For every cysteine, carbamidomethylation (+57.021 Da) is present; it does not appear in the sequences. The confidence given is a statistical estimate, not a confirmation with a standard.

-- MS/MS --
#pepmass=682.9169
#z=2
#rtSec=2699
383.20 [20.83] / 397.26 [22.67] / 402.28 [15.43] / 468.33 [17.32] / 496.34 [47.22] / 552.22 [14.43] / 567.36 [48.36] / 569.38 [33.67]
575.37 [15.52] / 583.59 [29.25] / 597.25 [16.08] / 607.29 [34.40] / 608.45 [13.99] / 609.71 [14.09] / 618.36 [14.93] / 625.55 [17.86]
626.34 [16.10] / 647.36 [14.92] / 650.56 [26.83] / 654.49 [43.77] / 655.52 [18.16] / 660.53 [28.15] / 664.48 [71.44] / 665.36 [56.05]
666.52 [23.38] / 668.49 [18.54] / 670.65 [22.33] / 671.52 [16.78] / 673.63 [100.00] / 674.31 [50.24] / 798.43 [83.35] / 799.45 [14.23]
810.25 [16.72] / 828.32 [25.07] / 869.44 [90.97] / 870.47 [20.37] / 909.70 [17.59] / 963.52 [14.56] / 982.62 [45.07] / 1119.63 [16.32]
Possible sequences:
1. VVALLADPALGVAR (probable, 90%)
Elemental formula: C62H109N17O17
Precursor error: +0.4 ppm
Explained intensity: 49%
Backbone bonds with an ion: 5 of 13
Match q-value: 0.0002
Peptide ends: one end was not made by the enzyme
Annotation: 383.20 = b4 | 402.28 = y4 | 468.33 = a5 | 496.34 = b5 | 567.36 = b6 | 664.48 = b7-H2O | 673.63 = precursor-H2O(2+) | 798.43 = y8 | 799.45 = y8+i | 869.44 = y9 | 870.47 = y9+i | 963.52 = b10 | 982.62 = y10 | 1119.63 = b12

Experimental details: Peptides were fragmented with CID and the spectra were recorded on Orbitrap Fusion ETD. The fragment scans are low resolution (about ±0.5 m/z). The peptides are synthetic standards.